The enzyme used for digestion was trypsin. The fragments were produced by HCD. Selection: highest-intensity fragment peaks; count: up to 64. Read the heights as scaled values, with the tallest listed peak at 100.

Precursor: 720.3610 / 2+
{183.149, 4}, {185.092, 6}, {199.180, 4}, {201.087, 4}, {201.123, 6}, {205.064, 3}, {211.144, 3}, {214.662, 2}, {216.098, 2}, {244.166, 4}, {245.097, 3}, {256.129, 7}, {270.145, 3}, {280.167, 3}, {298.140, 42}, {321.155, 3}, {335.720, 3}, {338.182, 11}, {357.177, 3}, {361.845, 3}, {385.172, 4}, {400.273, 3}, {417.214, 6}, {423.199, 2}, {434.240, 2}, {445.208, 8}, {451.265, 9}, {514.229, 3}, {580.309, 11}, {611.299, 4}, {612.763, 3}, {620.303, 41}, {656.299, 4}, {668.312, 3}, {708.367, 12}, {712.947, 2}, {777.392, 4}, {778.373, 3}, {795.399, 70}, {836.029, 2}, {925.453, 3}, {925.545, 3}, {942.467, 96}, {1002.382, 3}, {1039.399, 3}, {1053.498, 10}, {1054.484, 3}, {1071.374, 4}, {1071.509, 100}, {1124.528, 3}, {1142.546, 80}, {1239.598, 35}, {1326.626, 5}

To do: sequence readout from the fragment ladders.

Neutral precursor mass: 1438.707 Da, from m/z 720.3610 at charge 2+.

The y ions, taken from the C-terminus, build up from water plus a proton (19.018):
y2 338.182: +319.164 = a gap that may be R + Y (this step gives no order)
y3 451.265: +113.083 = L/I
y4 580.309: +129.044 = E
y5 708.367: +128.058 = Q
y6 795.399: +87.032 = S
y7 942.467: +147.068 = F
y8 1071.509: +129.042 = E
y9 1142.546: +71.037 = A
y10 1239.598: +97.052 = P
y11 1326.626: +87.028 = S
Delta (MH+ - last y): 113.09 = L/I

These steps get as far as LSPAEFSQEL<gap 319.164>, leaving the gaps open. L = Leu or Ile.

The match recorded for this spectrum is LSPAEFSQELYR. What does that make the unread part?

YR weighs 319.164, for the gap of 319.164.
The peptide's calculated mass is 1438.709 Da.

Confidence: secure
Marked peaks: 338.182 = y2 +YR; 451.265 = y3 +L; 580.309 = y4 +E; 708.367 = y5 +Q; 795.399 = y6 +S; 942.467 = y7 +F; 1071.509 = y8 +E; 1142.546 = y9 +A; 1239.598 = y10 +P; 620.303 = y10^2; 1326.626 = y11 +S; 201.123 = b2 +LS; 321.155 = y2-NH3; 434.240 = y3-NH3; 777.392 = y6-H2O; 778.373 = y6-NH3; 1053.498 = y8-H2O; 1054.484 = y8-NH3; 1124.528 = y9-H2O; 611.299 = y10-H2O^2; 280.167 = b3-H2O; 185.092 = SP internal; 201.087 = AE internal; 216.098 = SQ internal; 256.129 = SPA internal; 298.140 = PAE internal; 385.172 = SPAE internal; 445.208 = PAEF internal